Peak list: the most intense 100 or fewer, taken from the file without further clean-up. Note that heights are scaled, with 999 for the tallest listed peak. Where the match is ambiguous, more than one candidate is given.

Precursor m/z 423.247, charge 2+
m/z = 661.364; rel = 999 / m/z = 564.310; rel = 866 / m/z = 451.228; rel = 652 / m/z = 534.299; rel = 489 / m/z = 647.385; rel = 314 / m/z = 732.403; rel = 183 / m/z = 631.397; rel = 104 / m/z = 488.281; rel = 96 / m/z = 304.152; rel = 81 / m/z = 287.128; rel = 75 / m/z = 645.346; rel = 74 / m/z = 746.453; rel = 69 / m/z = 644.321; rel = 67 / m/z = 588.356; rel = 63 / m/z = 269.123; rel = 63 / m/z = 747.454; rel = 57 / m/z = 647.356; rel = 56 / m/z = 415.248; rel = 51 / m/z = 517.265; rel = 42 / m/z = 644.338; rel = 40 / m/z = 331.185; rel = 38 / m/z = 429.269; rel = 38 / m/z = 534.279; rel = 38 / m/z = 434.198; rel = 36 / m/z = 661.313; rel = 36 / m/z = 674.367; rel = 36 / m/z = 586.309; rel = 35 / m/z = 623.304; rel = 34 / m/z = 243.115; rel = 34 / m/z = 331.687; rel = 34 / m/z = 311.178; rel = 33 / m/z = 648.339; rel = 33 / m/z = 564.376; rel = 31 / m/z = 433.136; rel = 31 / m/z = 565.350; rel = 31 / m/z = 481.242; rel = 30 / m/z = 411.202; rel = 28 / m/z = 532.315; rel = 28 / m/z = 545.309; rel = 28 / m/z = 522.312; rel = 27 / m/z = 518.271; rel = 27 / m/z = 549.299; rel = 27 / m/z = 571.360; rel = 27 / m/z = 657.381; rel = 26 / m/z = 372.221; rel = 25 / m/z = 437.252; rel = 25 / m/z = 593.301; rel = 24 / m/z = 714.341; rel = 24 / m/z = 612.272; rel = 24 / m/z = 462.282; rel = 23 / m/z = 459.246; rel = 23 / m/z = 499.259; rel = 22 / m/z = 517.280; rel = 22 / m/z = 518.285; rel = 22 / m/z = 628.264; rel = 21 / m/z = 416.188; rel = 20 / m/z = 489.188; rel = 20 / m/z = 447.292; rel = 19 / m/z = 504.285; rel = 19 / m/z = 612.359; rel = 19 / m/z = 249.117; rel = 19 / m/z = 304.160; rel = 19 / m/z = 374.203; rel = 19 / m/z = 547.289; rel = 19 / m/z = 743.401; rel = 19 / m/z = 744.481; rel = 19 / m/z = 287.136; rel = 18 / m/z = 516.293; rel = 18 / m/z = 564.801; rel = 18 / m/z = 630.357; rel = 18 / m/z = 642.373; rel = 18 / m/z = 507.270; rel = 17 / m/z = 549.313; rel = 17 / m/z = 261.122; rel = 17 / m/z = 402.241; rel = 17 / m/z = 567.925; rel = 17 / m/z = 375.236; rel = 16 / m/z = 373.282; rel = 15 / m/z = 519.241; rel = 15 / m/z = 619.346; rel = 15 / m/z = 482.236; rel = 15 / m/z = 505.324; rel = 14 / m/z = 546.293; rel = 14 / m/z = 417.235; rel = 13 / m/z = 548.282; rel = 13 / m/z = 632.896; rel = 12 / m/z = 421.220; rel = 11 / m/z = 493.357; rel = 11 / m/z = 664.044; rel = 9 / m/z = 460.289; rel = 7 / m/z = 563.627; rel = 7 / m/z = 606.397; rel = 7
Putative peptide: LAPLFER
Conf.: 99%
Other possibilities: none
PTMs: none
Intensity explained: 47%
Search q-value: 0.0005
From protein: Protein FlbA (flbA, P21296)
Protein's organism: Caulobacter vibrioides
Order taken from the database: E6-R7
Peak identities: y2-NH3 (287.136), y2 (304.160), y5^2 (331.185), y3-NH3 (434.198), y3 (451.228), y4-NH3 (547.289), y4 (564.310), y5-NH3 (644.338), y5 (661.364), y6 (732.403)

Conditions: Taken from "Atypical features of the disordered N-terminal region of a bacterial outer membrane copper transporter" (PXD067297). Sample organism: Caulobacter vibrioides NA1000. Experimental condition: strain: NA1000; medium: PYE. The peptides result from digestion with trypsin. Mass spectrometer used: timsTOF Pro.